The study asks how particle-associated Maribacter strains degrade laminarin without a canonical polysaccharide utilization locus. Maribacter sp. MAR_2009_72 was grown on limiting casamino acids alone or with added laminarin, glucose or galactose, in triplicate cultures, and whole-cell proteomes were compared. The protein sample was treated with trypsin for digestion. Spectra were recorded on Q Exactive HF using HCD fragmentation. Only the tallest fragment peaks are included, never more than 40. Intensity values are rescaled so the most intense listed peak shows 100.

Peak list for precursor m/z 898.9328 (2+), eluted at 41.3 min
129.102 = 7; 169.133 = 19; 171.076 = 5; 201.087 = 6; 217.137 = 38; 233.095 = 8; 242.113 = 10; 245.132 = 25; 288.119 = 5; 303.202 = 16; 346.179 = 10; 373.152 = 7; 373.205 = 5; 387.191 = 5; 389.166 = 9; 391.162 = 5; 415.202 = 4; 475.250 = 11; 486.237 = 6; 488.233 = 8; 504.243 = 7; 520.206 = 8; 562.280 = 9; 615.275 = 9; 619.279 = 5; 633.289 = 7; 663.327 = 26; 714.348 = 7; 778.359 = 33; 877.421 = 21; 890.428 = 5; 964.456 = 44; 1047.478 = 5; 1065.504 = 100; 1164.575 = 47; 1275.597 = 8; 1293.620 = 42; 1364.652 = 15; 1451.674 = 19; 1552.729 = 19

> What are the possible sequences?
IMTSAEVTSVDTSGDGVK [confident, 99%]

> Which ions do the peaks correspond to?
129.102 y1-H2O; 201.087 internal-AE; 217.137 a2; 233.095 internal-MT; 245.132 b2; 288.119 internal-SAE; 303.202 y3; 346.179 b3; 389.166 internal-TSAE; 391.162 internal-MTSA; 415.202 b4-H2O; 475.250 y5; 486.237 b5-H2O; 504.243 b5; 562.280 y6; 615.275 b6-H2O; 633.289 b6; 663.327 y7; 714.348 b7-H2O; 778.359 y8; 877.421 y9; 964.456 y10; 1065.504 y11; 1164.575 y12; 1275.597 y13-H2O; 1293.620 y13; 1364.652 y14; 1451.674 y15; 1552.729 y16

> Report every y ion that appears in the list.
y3, y5, y6, y7, y8, y9, y10, y11, y12, y13, y14, y15 and y16.